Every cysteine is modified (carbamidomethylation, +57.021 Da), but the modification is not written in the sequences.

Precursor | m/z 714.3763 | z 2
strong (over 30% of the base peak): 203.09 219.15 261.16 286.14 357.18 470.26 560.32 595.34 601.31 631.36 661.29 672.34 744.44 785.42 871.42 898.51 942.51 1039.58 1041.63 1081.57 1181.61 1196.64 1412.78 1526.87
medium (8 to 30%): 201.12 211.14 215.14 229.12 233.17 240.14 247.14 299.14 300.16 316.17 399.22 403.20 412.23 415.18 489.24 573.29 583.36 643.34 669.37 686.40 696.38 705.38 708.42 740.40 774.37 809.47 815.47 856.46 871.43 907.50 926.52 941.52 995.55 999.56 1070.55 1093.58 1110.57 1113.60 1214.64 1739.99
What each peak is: 595.34 y_5 | 708.42 y_6 +L | 809.47 y_7 +T | 995.55 y_8 +W | 1110.57 y_9 +D | 1181.61 y_10 +A | 247.14 b_2 +VF | 219.15 a_2 | 705.38 precursor-H2O++
Suggested sequence: VFADWTLGMFLK
Est. probability: 90%
Other candidates: none close
PTMs: none | Monoisotopic mass: 1426.7319 Da | Error: +4.3 ppm | Protein match: NADH dehydrogenase-like protein (SRIMR7_24625, A0ABY3Z4U6) | Stretches of unproven order: V1-F2, G8-K12

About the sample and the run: The sample material stems from Streptomyces rimosus subsp. rimosus. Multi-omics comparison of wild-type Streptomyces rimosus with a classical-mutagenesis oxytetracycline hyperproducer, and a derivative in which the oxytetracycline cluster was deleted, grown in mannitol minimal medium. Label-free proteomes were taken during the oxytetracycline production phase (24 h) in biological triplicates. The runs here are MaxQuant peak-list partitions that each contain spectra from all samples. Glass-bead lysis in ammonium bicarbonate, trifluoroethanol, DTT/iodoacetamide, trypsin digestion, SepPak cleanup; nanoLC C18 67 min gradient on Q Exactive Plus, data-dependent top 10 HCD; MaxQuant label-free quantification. Sample details: material: cells. The protease used was trypsin. The peak lists were processed by MaxQuant, which moves fragments of known charge to their 1+ m/z.